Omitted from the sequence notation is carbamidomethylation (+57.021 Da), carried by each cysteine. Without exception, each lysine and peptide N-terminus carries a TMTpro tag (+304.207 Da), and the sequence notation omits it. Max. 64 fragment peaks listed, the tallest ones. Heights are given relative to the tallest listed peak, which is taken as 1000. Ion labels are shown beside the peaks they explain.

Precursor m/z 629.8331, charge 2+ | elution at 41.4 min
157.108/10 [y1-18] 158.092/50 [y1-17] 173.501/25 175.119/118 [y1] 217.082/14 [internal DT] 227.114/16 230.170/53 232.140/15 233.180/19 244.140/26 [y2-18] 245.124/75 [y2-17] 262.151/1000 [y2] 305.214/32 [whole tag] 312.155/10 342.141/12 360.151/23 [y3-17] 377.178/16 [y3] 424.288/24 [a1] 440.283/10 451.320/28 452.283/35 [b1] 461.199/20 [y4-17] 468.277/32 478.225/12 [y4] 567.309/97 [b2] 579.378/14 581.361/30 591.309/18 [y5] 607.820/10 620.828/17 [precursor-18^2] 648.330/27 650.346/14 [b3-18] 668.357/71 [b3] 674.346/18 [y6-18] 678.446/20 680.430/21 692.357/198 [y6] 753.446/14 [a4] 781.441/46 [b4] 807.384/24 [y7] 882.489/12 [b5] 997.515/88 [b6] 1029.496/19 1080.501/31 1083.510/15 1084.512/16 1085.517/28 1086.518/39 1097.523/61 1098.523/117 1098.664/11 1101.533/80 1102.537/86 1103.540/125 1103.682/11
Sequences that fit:
1. FDTLTDSR | confident
Monoisotopic mass: 1257.6526 Da
Mass error: -0.7 ppm
Cleavages seen: 7 of 7
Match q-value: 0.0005
Order not fixed by the main ion series: none

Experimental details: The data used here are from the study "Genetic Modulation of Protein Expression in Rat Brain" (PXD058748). Organism(s): Rattus norvegicus. Cleaved with trypsin. Peptides were fragmented with HCD and the spectra were recorded on Orbitrap Fusion.